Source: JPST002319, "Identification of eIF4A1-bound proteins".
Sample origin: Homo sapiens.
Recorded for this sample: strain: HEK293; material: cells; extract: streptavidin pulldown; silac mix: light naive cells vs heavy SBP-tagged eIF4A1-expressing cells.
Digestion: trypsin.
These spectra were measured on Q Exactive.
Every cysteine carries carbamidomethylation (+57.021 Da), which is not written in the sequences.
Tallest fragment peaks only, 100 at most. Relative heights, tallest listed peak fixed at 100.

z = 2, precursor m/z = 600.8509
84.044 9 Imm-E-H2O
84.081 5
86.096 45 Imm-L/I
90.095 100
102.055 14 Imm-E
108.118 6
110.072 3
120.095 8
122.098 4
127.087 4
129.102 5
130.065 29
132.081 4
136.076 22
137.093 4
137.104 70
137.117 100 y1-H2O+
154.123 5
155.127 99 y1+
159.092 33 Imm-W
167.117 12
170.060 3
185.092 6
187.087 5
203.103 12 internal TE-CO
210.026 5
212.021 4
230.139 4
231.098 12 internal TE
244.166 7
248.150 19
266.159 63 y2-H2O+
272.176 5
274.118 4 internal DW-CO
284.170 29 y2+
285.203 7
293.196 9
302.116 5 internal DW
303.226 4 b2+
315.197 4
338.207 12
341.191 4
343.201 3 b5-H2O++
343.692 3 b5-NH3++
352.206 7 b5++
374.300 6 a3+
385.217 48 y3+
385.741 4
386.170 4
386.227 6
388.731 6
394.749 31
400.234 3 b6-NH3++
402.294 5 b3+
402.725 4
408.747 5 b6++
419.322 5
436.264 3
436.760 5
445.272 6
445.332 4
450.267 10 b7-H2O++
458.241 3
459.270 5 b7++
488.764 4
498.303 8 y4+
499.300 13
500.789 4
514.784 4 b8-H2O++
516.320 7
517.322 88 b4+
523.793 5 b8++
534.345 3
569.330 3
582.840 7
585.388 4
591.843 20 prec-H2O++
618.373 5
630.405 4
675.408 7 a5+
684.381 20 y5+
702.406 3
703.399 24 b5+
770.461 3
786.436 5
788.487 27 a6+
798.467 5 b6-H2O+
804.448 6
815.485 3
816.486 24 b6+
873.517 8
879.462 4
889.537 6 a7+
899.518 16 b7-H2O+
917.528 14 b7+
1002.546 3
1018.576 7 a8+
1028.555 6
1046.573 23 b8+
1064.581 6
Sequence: R[Label:13C(6)15N(4)]K[Label:13C(6)15N(2)]VDWLTEK[Label:13C(6)15N(2)] [0.99]
Molecular formula: C35[13C]18H87N7[15N]8O15 | Matched intensity: 59% | Bond coverage: 7 of 8 | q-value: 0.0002 | Neutral mass: 1199.687 Da | Residues the ladder does not order: R1-K2